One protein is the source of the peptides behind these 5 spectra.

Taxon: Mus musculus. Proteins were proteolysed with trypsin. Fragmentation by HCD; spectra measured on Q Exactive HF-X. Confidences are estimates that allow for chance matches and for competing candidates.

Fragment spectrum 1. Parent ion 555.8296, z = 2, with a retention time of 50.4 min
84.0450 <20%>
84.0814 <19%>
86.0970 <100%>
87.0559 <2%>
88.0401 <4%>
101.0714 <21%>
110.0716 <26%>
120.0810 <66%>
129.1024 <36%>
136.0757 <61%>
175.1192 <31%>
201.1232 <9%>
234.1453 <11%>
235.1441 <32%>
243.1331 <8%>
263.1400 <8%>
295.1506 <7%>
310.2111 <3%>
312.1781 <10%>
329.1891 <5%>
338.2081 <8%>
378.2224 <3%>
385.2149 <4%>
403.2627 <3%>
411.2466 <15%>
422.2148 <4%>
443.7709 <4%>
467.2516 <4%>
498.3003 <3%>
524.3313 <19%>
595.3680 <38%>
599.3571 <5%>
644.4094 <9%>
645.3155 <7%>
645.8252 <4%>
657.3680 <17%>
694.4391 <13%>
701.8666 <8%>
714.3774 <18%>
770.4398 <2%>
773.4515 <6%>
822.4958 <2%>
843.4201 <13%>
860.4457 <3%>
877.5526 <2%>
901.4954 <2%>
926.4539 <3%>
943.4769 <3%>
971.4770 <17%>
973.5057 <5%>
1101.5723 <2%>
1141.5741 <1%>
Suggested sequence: [Gln->pyro-Glu]-QLLELQQKK
Confidence: good, 95%
Interpreted peaks: 86.0970 is imm L/I; 129.1024 is y1-H2O; 101.0714 is imm Q; 84.0450 is a1; 84.0814 is imm K-NH3; 644.4094 is y5; 338.2081 is b3; 773.4515 is y6; 443.7709 is y7++; 467.2516 is b4; 403.2627 is y3; 310.2111 is a3; 378.2224 is y6-H2O++
Likely interfering peptide: DLRLTDEQVALVHR, charge 3, m/z 555.64; its peaks: 175.1192 is y1; 312.1781 is y2; 411.2466 is y3; 498.3003 is b4; 524.3313 is y4; 595.3680 is y5; 694.4391 is y6; 714.3774 is b6; 822.4958 is y7; 843.4201 is b7; 971.4770 is b8

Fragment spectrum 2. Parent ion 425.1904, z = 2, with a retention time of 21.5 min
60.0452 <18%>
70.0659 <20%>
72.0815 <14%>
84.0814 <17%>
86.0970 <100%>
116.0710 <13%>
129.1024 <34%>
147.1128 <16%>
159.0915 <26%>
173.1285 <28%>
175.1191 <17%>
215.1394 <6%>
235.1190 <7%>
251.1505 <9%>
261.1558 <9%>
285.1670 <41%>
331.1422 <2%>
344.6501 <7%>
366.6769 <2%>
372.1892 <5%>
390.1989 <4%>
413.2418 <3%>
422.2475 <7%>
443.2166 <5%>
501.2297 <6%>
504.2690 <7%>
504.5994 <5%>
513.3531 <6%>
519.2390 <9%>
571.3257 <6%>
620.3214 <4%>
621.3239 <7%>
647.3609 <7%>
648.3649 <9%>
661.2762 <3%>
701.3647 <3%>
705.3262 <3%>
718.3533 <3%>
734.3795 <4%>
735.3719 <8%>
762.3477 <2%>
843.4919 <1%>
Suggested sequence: SGWEENK
Confidence: firm, 99%
Interpreted peaks: 129.1024 is y1-H2O; 159.0915 is imm W; 60.0452 is a1; 84.0814 is imm K-NH3; 147.1128 is y1; 519.2390 is y4; 261.1558 is y2; 344.6501 is y5-NH3++; 501.2297 is y4-H2O; 372.1892 is y3-H2O; 390.1989 is y3; 705.3262 is y5; 762.3477 is y6; 331.1422 is b3

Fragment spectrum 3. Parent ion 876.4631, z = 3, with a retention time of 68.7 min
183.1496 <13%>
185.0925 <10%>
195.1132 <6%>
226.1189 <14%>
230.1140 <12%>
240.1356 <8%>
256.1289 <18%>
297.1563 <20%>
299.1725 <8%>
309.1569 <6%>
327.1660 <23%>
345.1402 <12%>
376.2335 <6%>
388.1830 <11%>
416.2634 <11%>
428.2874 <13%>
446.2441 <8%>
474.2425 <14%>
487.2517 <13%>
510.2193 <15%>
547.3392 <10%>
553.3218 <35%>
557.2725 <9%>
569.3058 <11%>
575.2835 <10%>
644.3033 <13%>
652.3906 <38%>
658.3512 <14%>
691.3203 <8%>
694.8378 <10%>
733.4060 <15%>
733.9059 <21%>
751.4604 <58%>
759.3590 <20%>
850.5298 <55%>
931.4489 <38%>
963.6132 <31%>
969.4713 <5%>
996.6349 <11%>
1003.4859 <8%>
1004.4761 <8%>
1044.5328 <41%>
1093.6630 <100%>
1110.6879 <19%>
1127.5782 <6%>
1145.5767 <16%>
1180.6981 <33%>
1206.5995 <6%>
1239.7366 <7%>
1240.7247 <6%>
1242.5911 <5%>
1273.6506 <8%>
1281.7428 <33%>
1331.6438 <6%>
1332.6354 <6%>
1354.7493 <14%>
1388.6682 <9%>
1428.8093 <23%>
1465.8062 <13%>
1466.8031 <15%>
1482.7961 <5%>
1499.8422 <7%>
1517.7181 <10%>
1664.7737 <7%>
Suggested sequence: TSERLASGEITQDEFLVVVHQIR
Confidence: firm, 99%
Interpreted peaks: 1093.6630 is y9-NH3; 751.4604 is y6; 850.5298 is y7; 1044.5328 is b10; 652.3906 is y5; 931.4489 is b9; 553.3218 is y4; 963.6132 is y8; 759.3590 is b14++; 1110.6879 is y9; 1145.5767 is b11; 658.3512 is b6; 1354.7493 is y11; 345.1402 is int(TQD); 230.1140 is int(TQ); 416.2634 is y3; 569.3058 is b5-H2O; 1517.7181 is b14; 694.8378 is b13++; 1388.6682 is b13; 1273.6506 is b12; 1664.7737 is b15; 1239.7366 is y10; 1127.5782 is b11-H2O; 376.2335 is y6++; 1482.7961 is y12

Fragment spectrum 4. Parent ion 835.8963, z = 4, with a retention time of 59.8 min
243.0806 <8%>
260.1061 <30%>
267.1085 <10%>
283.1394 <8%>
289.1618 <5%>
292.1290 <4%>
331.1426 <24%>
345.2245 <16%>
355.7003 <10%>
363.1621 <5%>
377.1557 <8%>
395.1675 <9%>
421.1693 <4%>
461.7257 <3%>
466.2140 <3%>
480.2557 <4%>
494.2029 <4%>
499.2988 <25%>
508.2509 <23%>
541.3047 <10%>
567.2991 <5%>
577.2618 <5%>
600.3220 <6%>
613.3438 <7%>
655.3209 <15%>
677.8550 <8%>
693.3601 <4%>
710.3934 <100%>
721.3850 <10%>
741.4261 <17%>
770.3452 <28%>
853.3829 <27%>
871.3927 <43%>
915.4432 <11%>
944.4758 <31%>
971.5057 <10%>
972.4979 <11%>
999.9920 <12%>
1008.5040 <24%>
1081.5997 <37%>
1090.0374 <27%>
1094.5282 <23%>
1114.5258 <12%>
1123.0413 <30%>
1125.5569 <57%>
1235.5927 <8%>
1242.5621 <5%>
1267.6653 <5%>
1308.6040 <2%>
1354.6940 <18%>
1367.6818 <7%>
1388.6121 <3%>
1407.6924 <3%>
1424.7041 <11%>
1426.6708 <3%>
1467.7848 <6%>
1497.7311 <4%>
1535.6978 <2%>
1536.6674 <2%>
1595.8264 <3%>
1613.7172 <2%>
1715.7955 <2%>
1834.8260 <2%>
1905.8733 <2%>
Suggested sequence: HEQIFDTPQGPNFNGPHGPGNQNFPNPINR
Confidence: firm, 99%
Interpreted peaks: 710.3934 is y6; 871.3927 is b7; 1123.0413 is y21++; 770.3452 is b6; 853.3829 is b7-H2O; 499.2988 is y4; 1094.5282 is y20++; 508.2509 is b4; 655.3209 is b5; 1114.5258 is y21-NH3++; 1424.7041 is y13; 915.4432 is y17++; 355.7003 is y6++; 971.5057 is y8; 267.1085 is b2; 395.1675 is b3; 1235.5927 is y23++; 283.1394 is int(PQG); 377.1557 is b3-H2O; 1367.6818 is y12; 613.3438 is y5; 577.2618 is b10++; 1242.5621 is b23++; 289.1618 is y2; 480.2557 is a4

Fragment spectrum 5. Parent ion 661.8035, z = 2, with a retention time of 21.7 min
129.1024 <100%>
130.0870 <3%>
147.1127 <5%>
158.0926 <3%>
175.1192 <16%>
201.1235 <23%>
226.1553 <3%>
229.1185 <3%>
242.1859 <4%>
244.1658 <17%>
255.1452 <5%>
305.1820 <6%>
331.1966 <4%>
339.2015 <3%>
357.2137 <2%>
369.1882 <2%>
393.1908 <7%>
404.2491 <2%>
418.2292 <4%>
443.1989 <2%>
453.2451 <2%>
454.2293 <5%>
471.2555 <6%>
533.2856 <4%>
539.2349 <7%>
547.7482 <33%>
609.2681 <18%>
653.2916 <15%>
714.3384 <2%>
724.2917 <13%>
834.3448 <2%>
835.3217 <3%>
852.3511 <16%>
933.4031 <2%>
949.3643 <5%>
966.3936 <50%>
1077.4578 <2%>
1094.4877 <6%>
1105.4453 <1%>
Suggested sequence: DLKNQDSESMR
Confidence: firm, 99%
Interpreted peaks: 966.3936 is y8; 547.7482 is y9++; 201.1235 is a2; 609.2681 is y5; 852.3511 is y7; 175.1192 is y1; 653.2916 is precursor-NH3++; 724.2917 is y6; 393.1908 is y3; 539.2349 is y9-NH3++; 1094.4877 is y9; 471.2555 is b4; 949.3643 is y8-NH3; 454.2293 is b4-NH3; 242.1859 is int(LK); 339.2015 is b3-H2O; 835.3217 is y7-NH3; 229.1185 is b2; 158.0926 is y1-NH3; 357.2137 is b3; 453.2451 is b4-H2O; 714.3384 is b6; 1077.4578 is y9-NH3; 834.3448 is y7-H2O

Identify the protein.
Pre-mRNA cleavage complex 2 protein Pcf11 (Pcf11, G3X9Z4).